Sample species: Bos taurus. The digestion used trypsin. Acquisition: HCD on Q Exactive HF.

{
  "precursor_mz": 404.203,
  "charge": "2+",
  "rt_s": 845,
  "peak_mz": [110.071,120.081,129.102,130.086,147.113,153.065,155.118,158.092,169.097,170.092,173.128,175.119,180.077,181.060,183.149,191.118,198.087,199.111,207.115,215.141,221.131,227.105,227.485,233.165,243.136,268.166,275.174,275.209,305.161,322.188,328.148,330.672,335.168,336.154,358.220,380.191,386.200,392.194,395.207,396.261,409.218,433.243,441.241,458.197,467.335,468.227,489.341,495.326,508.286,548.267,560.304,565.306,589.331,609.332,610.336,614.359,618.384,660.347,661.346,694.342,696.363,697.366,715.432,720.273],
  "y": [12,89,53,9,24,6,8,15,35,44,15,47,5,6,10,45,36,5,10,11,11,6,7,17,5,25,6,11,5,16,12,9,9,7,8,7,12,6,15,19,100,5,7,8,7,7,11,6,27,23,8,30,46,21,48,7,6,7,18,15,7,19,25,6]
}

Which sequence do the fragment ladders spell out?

Precursor: m/z 404.203; charge: 2+; neutral mass: 806.391 Da.

y series | from C-terminus | start H2O + H+ (19.018):
y1 175.119: +156.101 = R
y2 322.188: +147.069 = F
y3 409.218: +87.030 = S
y4 508.286: +99.068 = V
y5 609.332: +101.046 = T
y6 696.363: +87.031 = S
From the final y ion to the whole peptide (MH+): 111.04 = residues left unassigned

So far the sequence reads <111.04>STVSFR, with masses in place of the unread parts.

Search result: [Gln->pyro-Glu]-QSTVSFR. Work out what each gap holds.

111.04 Da is [Gln->pyro-Glu]-Q, whose residues add up to 111.032.
The peptide's calculated mass is 806.392 Da.

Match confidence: 99%
Assigned peaks:
mz,ion
409.22,y3
120.08,immonium F
175.12,y1
508.29,y4
609.33,y5
322.19,y2
158.09,y1-NH3
696.36,y6
392.19,y3-NH3
181.06,b2-H2O
305.16,y2-NH3
Likely interfering peptide: KVPAVPETLKK (3+), giving y1 147.11, y2 275.21, b4 396.26, y4 489.34, b5 495.33, y5 618.38, y6 715.43